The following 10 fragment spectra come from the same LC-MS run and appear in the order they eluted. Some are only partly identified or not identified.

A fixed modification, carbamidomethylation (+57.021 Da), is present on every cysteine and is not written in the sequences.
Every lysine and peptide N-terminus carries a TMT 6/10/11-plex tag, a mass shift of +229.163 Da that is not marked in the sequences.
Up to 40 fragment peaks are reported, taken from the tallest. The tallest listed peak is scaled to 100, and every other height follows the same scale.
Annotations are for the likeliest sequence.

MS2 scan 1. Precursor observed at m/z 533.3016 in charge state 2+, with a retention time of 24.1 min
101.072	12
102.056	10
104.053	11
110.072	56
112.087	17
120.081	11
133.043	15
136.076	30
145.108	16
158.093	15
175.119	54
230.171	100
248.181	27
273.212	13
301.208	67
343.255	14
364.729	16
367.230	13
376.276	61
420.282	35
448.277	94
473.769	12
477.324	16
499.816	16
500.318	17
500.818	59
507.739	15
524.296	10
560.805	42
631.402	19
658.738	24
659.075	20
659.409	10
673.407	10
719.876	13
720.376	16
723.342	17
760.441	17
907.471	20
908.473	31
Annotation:
y1: 175.119
y7: 723.342
b1: 343.255
b5: 673.407
b6: 760.441
y1-NH3: 158.093
parent-H2O++: 524.296
M immonium: 104.053
R-NH3 immonium: 112.087
intact tag: 230.171
Best match: LSVGSSMR (90%)
Share of listed intensity explained: 25%; Bond coverage: 4 of 7; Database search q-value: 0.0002; Order not shown by the fragments: S2-S5

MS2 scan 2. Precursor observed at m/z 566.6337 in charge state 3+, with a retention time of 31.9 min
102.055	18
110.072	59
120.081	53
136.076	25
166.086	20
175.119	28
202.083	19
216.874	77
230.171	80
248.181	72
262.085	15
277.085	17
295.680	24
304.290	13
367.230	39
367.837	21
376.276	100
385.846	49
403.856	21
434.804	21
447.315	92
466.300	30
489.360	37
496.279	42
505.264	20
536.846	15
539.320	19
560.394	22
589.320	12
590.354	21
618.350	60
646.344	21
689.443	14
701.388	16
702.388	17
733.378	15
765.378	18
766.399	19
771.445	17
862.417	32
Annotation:
y1: 376.276
y2: 447.315
y3: 560.394
y4: 689.443
b3: 589.320
b4: 646.344
b5: 733.378
b6: 862.417
a4: 618.350
E immonium: 102.055
intact tag: 230.171
Best match: VMEGSEM(+15.99)ELAK (99%)
Share of listed intensity explained: 36%; Bond coverage: 8 of 10; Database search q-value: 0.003; Order not shown by the fragments: V1-E3

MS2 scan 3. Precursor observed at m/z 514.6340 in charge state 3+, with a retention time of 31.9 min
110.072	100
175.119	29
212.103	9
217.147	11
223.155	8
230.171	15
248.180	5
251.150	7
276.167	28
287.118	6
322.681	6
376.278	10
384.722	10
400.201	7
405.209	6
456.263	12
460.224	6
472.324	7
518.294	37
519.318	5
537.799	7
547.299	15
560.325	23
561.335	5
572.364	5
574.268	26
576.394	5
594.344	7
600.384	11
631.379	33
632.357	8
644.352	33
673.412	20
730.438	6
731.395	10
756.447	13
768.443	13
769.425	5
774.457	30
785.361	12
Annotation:
y1: 175.119
y2: 276.167
y3: 405.209
y4: 518.294
y5: 631.379
y6: 768.443
y6++: 384.722
b4: 560.325
b5: 673.412
b6: 774.457
b7++: 456.263
b6-H2O: 756.447
HI-CO internal: 223.155
HI internal: 251.150
H immonium: 110.072
intact tag: 230.171
Best match: TATGLTHIIETR (99%)
Share of listed intensity explained: 63%; Bond coverage: 8 of 11; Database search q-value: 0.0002; Order not shown by the fragments: T1-G4

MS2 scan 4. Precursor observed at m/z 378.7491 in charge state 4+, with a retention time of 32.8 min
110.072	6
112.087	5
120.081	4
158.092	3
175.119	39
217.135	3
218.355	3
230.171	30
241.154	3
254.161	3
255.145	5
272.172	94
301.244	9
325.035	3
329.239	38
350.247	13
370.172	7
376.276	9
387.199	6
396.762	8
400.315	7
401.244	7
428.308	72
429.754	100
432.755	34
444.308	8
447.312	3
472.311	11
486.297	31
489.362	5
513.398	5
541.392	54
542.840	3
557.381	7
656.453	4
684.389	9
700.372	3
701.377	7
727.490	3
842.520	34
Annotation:
y1: 175.119
y3: 387.199
y5++: 401.244
y6++: 429.754
y7++: 486.297
y8++: 542.840
b1: 329.239
b2: 428.308
b3: 541.392
y1-NH3: 158.092
y3-NH3: 370.172
a1: 301.244
a2: 400.315
a3: 513.398
GGK internal: 472.311
R-NH3 immonium: 112.087
intact tag: 230.171
Best match: VVLIGGKPDR (95%); else VVLIGGKDPR (5%)
Share of listed intensity explained: 61%; Bond coverage: 7 of 9; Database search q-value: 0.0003; Order not shown by the fragments: G6-K7, P8-D9

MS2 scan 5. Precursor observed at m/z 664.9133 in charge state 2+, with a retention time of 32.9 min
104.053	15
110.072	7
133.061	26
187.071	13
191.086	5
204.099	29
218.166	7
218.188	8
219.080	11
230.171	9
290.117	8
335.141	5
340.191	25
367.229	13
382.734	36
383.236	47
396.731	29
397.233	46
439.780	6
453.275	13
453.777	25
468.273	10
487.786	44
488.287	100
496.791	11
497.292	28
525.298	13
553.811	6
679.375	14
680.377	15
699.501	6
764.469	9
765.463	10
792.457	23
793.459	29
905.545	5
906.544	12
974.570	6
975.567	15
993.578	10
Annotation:
y4: 699.501
intact tag: 230.171
Best match: EAEAPILK (60%); else something else (40%)

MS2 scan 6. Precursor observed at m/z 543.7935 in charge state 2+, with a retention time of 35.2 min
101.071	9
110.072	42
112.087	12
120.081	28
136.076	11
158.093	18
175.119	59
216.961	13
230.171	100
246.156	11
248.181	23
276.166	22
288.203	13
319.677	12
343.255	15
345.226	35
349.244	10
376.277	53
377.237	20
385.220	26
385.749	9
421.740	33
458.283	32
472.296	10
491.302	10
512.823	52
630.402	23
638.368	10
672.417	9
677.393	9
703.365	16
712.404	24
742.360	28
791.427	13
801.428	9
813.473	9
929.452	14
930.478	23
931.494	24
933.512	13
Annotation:
y1: 175.119
y3: 345.226
b4: 742.360
y1-NH3: 158.093
R-NH3 immonium: 112.087
F immonium: 120.081
Y immonium: 136.076
intact tag: 230.171
Best match: YSFDLGR (80%); else something else (20%)

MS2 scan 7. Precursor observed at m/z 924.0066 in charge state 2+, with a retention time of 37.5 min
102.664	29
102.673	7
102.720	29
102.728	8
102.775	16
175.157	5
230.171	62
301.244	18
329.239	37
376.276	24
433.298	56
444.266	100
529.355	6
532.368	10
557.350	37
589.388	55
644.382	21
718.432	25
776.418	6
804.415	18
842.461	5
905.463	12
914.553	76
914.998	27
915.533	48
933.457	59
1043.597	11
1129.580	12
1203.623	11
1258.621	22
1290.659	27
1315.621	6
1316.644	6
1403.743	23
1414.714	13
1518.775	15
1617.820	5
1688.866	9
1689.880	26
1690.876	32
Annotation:
y1: 376.276
y2: 433.298
y3: 532.368
y4: 589.388
y5: 718.432
y7: 914.553
y8: 1043.597
y9: 1203.623
y10: 1290.659
y11: 1403.743
y12: 1518.775
b1: 329.239
b2: 444.266
b3: 557.350
b4: 644.382
b5: 804.415
b6: 933.457
b8: 1129.580
b9: 1258.621
b11: 1414.714
a1: 301.244
a3: 529.355
a5: 776.418
a6: 905.463
parent-H2O++: 914.998
intact tag: 230.171
Best match: VDISCEPVEGVGK (99%)
Share of listed intensity explained: 77%; Bond coverage: 11 of 12; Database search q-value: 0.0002; Order not shown by the fragments: P7-V8

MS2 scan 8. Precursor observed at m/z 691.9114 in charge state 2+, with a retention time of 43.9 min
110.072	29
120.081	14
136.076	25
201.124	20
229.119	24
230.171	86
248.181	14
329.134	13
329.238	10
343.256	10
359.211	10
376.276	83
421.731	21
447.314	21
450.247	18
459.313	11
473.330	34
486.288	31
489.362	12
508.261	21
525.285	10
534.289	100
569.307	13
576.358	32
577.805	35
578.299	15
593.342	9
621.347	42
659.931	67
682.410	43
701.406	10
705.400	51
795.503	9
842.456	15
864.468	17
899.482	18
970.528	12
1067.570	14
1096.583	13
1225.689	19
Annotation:
y1: 376.276
y2: 489.362
b1: 359.211
Y immonium: 136.076
intact tag: 230.171
Best match: EYMGLAIK (90%)
Share of listed intensity explained: 21%; Bond coverage: 3 of 7; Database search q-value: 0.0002; Order not shown by the fragments: Y2-A6

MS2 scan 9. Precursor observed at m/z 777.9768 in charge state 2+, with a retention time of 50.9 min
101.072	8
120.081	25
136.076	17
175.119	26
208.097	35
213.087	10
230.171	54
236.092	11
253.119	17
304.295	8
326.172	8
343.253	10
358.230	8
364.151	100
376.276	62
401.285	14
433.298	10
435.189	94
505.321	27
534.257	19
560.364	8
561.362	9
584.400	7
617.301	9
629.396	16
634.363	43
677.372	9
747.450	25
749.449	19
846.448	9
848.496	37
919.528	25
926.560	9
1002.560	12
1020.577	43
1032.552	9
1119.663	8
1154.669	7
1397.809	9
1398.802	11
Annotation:
y1: 175.119
y3: 401.285
y5: 629.396
b1: 358.230
b3: 584.400
b6: 926.560
b8: 1154.669
Q immonium: 101.072
intact tag: 230.171
Best match: QLLLNDIDLLR (90%)
Share of listed intensity explained: 17%; Bond coverage: 5 of 10; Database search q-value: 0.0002; Order not shown by the fragments: L4-D6, I7-D8

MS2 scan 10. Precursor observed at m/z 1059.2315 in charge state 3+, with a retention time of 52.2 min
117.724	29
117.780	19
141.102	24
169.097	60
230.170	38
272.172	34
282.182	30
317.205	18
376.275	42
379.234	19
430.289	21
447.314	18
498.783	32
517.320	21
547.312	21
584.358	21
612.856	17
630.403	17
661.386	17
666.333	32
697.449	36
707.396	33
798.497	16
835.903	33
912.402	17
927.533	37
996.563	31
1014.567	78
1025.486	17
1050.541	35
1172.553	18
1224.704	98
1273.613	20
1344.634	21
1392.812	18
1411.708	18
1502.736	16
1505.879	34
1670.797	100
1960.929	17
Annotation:
y2: 272.172
y5: 666.333
y7: 912.402
y8: 1025.486
y9: 1172.553
y10: 1273.613
y11: 1344.634
y15: 1670.797
y15++: 835.903
b4: 584.358
b5: 697.449
b6: 798.497
b7: 927.533
b8: 1014.567
b10: 1224.704
b12: 1392.812
b13: 1505.879
b8-H2O: 996.563
PA-CO internal: 141.102
PA internal: 169.097
LPA internal: 282.182
PLPA internal: 379.234
intact tag: 230.170
Best match: GPTVLTESPLPALPASAATFLMDQHEPR (99%)
Share of listed intensity explained: 68%; Bond coverage: 15 of 27; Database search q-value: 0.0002; Order not shown by the fragments: G1-V4, P9-L10, P11-A12, P14-A17, M22-D23, Q24-E26, P27-R28

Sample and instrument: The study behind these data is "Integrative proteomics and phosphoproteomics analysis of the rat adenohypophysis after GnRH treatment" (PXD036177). Taxonomy: Rattus norvegicus. Conditions of this sample: material: adenohypophysis; multiplexed conditions: negative control and GnRH (gonadorelin) treated. Protein digestion was performed with trypsin. MS/MS on Q Exactive HF, fragmentation by HCD.